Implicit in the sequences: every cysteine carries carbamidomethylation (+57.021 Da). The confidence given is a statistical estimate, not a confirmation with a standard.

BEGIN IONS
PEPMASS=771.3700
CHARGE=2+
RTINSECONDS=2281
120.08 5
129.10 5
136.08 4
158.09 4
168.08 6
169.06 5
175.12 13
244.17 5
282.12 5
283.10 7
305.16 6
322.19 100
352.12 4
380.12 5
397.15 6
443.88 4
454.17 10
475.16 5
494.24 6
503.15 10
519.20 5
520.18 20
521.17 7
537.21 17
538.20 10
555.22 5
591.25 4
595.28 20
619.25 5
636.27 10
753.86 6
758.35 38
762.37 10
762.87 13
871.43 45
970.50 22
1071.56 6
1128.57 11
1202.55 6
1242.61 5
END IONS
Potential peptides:
- QGNNGTVLYTGDFR (prob. 0.99)
Intensity explained: 73% | Protein's organism: Homo sapiens | Order taken from the database: Q1-N3, G5-T6, G11-D12
Fragment ions: 322.19 [y2] | 871.43 [y7] | 758.35 [y6] | 970.50 [y8] | 595.28 [y5] | 762.87 [p-H2O 2+ isotope] | 175.12 [y1] | 1128.57 [y10] | 762.37 [p-H2O 2+] | 454.17 [b5-NH3] | 283.10 [b3-NH3] | 305.16 [y2-NH3] | 1202.55 [b12-H2O] | 168.08 [b2-H2O] | 397.15 [b4-NH3] | 494.24 [y4] | 120.08 [imm. F] | 282.12 [b3-H2O] | 555.22 [b6-NH3] | 1242.61 [y11] | 169.06 [b2-NH3] | 158.09 [a2] | 136.08 [imm. Y]

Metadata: Derived from Homo sapiens. These are HCD spectra.